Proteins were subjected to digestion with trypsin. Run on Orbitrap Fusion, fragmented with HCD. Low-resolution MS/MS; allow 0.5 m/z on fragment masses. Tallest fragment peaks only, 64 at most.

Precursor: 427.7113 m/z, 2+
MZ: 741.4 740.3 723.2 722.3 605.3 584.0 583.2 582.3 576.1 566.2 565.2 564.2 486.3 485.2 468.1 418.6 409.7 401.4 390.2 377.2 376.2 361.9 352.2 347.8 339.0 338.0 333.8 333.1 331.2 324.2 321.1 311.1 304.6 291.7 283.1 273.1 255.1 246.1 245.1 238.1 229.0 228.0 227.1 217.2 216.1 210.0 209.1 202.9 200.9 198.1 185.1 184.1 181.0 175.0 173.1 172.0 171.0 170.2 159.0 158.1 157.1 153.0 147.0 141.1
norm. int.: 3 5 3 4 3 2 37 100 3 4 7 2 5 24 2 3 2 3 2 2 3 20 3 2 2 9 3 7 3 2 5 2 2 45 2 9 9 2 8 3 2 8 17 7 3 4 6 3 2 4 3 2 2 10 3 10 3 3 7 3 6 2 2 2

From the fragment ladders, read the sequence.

Given a precursor m/z of 427.7113 and a charge of 2+, the neutral mass equals 853.408 Da.

Take water plus a proton (19.018) as the start and read the y series from the C-terminus:
y1 175.0: +156.0 = R
y2 338.0: +163.0 = Y
y3 485.2: +147.2 = F
y4 582.3: +97.1 = P
y6 740.3: +158.0 = possibly A + S, or G + T (order not shown)
The gap from the last y ion to the whole peptide (MH+) is 114.1, which corresponds to possibly N, or G + G

The b-ion series, read from the N-terminus, with a start of 1.007 (one proton):
b ion 172.0: +171.0 = possibly G + N (order not shown)
b ion 273.1: +101.1 = T

The complement of y 740.3 lies 56.9 from b 172.0: G

The steps fix <gap 114.1>GTPFYR, where a mass stands for residues that they leave open.

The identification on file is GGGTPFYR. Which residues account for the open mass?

Gap 114.1 -> GG (114.043)
The whole peptide comes to 853.408 Da, against 853.408 measured.

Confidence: firm
Interpreted peaks:
| m/z | ion |
|---|---|
| 582.3 | y4+ |
| 291.7 | y4++ |
| 583.2 | y4+ isotope |
| 485.2 | y3+ |
| 361.9 | y6-H2O++ |
| 175.0 | y1+ |
| 172.0 | b3+ |
| 273.1 | b4+ |
| 338.0 | y2+ |
| 255.1 | b4-H2O+ |
| 245.1 | a4+ |
| 565.2 | y4-NH3+ |
| 157.1 | y1-H2O+ |
| 740.3 | y6+ |
| 486.3 | y3+ isotope |
| 321.1 | y2-NH3+ |
| 741.4 | y6+ isotope |
| 352.2 | b5-H2O+ |